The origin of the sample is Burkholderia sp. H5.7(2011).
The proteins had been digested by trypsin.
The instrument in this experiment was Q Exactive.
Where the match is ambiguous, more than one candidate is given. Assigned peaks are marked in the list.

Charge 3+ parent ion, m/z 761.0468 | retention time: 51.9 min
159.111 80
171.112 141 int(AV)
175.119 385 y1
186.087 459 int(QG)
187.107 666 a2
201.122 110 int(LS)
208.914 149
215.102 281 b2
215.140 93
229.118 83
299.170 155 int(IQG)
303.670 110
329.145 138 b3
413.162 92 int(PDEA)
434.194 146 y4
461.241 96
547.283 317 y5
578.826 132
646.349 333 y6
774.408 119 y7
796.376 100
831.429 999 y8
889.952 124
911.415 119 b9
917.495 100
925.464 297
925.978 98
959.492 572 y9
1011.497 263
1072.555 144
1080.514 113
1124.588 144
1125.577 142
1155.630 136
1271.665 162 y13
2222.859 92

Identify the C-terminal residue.
R = arginine.

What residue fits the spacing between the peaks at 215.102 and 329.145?
Gap of 114.043 observed, consistent with residue mass 114.043 for asparagine (N).

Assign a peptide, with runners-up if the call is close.
DVNPDEAVAVGAAIQGQVLSGDR
Estimated confidence: 90%

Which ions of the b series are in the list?
b2, b3 and b9.

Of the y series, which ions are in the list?
y1, y4, y5, y6, y7, y8, y9 and y13.

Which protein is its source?
Chaperone protein DnaK (dnaK, P42373, Burkholderia cepacia), residues 366 to 388 (shared; other genes: 1).